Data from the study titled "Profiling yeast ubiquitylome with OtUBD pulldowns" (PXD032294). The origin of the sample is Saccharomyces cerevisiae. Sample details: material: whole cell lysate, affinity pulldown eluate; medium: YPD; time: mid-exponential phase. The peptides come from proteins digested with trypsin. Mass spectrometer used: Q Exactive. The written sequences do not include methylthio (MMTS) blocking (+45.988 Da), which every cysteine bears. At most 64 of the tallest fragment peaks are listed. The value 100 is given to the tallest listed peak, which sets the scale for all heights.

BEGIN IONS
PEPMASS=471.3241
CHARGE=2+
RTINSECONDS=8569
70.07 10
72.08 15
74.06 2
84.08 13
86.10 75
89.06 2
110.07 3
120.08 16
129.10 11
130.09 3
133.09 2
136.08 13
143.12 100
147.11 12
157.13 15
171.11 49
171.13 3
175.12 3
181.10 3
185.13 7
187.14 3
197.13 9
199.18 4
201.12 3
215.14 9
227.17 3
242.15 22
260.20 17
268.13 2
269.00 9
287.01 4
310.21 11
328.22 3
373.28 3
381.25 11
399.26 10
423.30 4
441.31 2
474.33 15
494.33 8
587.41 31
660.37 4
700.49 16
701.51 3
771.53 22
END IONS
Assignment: GLAIITILK (confidence 99%)
Modifications: none
Formula: C45H84N10O11
Mass error: +1.6 ppm
Matched intensity: 80%
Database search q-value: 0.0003
Protein: LAS seventeen-binding protein 3 (LSB3, P43603)
Organism: Saccharomyces cerevisiae
Order not shown by the fragments: G1-L2
Explained peaks: 147.11 y1, 260.20 y2, 373.28 y3, 474.33 y4, 587.41 y5, 700.49 y6, 771.53 y7, 171.11 b2, 242.15 b3, 129.10 y1-H2O, 130.09 y1-NH3, 143.12 a2, 157.13 LA-CO internal, 185.13 LA internal, 187.14 IT-CO internal, 197.13 IT-H2O internal, 199.18 II-CO internal, 215.14 IT internal, 227.17 II internal, 310.21 IIT-H2O internal, 328.22 IIT internal, 399.26 AIIT internal, 441.31 IITI internal, 74.06 Imm-T, 84.08 Imm-K-NH3, 86.10 Imm-L/I